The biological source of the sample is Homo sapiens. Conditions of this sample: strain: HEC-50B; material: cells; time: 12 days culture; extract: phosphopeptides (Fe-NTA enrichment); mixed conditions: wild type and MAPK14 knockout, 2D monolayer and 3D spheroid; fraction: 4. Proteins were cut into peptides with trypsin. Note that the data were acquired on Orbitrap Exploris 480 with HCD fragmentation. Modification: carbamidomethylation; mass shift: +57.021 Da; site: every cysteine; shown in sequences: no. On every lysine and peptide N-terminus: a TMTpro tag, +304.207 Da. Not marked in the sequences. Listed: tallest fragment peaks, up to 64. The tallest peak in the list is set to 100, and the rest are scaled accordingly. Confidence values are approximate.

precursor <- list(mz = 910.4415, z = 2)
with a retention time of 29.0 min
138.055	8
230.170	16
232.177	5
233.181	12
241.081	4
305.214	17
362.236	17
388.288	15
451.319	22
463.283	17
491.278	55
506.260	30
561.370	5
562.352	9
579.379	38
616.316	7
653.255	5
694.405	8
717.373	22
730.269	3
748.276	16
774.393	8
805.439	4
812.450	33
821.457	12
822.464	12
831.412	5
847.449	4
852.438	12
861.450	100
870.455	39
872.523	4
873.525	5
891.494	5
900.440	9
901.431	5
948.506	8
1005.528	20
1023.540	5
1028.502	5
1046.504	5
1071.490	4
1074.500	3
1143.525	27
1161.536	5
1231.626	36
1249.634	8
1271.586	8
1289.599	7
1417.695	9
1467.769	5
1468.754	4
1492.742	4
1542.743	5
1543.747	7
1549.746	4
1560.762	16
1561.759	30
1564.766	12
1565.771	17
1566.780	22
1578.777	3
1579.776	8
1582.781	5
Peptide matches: {"GEPEGGS(ph)QDQK": 0.99}
Mods: phosphorylation on S7
Molecular formula: C60[13C]14H121N16[15N]4O30P
Calculated mass: 1818.8646 Da
Error: +2.1 ppm
Matched intensity: 53%
Bond coverage: 9 of 10
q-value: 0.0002
Organism: Homo sapiens
Precursor neutral mass: 1818.868 Da
Order not shown by the fragments: P3-E4
Peak assignments:
138.055	8 = unknown
230.170	16 = unknown
232.177	5 = unknown
233.181	12 = unknown
241.081	4 = unknown
305.214	17 = intact tag
362.236	17 = b1
388.288	15 = unknown
451.319	22 = y1
463.283	17 = a2
491.278	55 = b2
506.260	30 = unknown
561.370	5 = y2-H2O
562.352	9 = y2-NH3
579.379	38 = y2
616.316	7 = y9-H3PO4²⁺
653.255	5 = unknown
694.405	8 = y3
717.373	22 = b4
730.269	3 = unknown
748.276	16 = unknown
774.393	8 = b5
805.439	4 = y4-NH3
812.450	33 = unknown
821.457	12 = unknown
822.464	12 = y4
831.412	5 = b6
847.449	4 = unknown
852.438	12 = unknown
861.450	100 = precursor-H3PO4²⁺
870.455	39 = unknown
872.523	4 = unknown
873.525	5 = unknown
891.494	5 = unknown
900.440	9 = b7-H3PO4
901.431	5 = precursor-H2O²⁺
948.506	8 = y6-H3PO4
1005.528	20 = y7-H3PO4
1023.540	5 = unknown
1028.502	5 = b8-H3PO4
1046.504	5 = unknown
1071.490	4 = unknown
1074.500	3 = unknown
1143.525	27 = b9-H3PO4
1161.536	5 = unknown
1231.626	36 = y9-H3PO4
1249.634	8 = unknown
1271.586	8 = b10-H3PO4
1289.599	7 = unknown
1417.695	9 = unknown
1467.769	5 = unknown
1468.754	4 = unknown
1492.742	4 = unknown
1542.743	5 = unknown
1543.747	7 = unknown
1549.746	4 = unknown
1560.762	16 = unknown
1561.759	30 = unknown
1564.766	12 = unknown
1565.771	17 = unknown
1566.780	22 = unknown
1578.777	3 = unknown
1579.776	8 = unknown
1582.781	5 = unknown